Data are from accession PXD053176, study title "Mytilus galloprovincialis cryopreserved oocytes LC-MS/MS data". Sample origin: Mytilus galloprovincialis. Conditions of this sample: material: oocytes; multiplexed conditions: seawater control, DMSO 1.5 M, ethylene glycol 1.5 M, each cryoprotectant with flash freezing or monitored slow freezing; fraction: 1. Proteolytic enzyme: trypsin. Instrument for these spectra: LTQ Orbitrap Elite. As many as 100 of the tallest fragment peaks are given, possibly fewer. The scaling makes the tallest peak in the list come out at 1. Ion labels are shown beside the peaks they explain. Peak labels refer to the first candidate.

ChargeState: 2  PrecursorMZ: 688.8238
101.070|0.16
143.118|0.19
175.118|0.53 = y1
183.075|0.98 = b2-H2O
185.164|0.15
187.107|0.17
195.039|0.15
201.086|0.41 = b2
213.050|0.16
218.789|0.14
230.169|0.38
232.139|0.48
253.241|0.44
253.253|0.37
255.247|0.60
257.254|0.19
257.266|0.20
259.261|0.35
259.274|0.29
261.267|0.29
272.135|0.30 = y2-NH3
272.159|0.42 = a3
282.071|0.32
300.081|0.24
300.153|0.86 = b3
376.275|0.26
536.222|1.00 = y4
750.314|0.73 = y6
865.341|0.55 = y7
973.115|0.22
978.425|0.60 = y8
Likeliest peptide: [+42.0106]-SAVVIDVDSC[+57.0215]NR
Chance of being right: 0.99
PTMs: acetylation on the N-terminus and carbamidomethylation on C10
Molecular formula: C55H93N17O22S
Monoisotopic mass: 1375.6402 Da
Error: -5.2 ppm
Explained intensity: 53%
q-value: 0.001
From protein: Ribonuclease H2 subunit C (MGAL_10B072675, A0A8B6FEF3)
Measured neutral mass: 1375.633 Da